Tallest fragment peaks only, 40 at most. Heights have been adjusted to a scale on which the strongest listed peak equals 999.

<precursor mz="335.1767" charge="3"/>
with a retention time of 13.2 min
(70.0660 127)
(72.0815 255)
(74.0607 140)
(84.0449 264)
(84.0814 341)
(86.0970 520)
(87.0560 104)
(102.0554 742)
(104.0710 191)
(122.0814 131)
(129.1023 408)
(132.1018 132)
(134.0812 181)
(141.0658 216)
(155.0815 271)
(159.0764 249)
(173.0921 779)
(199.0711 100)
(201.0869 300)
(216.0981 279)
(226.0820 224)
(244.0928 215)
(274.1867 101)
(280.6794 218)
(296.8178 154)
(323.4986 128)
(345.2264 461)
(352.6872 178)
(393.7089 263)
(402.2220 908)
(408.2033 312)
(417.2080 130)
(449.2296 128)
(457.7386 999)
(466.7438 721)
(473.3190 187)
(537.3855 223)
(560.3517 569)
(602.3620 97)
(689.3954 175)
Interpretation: AENESKARV
Posterior probability: 99%
Share of listed intensity explained: 67%
Backbone bonds with an ion: 7 of 8
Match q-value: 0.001
Protein: Splicing factor 3B subunit 5 (SF3B5, Q9BWJ5)
Observed mass: 1002.508 Da
Assignments: imm(V) (72.0815) | imm(E-18) (84.0449) | imm(K-17) (84.0814) | imm(N) (87.0560) | imm(E) (102.0554) | a2 (173.0921) | b2 (201.0869) | internal-EN-28 (216.0981) | internal-EN-18 (226.0820) | internal-EN (244.0928) | y2 (274.1867) | y5^2 (280.6794) | y3 (345.2264) | y7-17^2 (393.7089) | y7^2 (402.2220) | y8-18^2 (457.7386) | y8^2 (466.7438) | y4 (473.3190) | y5 (560.3517) | y6 (689.3954)

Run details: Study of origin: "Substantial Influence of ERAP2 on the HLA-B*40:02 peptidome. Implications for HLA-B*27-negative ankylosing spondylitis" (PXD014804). The biological source of the sample is Homo sapiens. Enzyme field: none; sample not digested. Fragmentation: HCD; instrument: Q Exactive.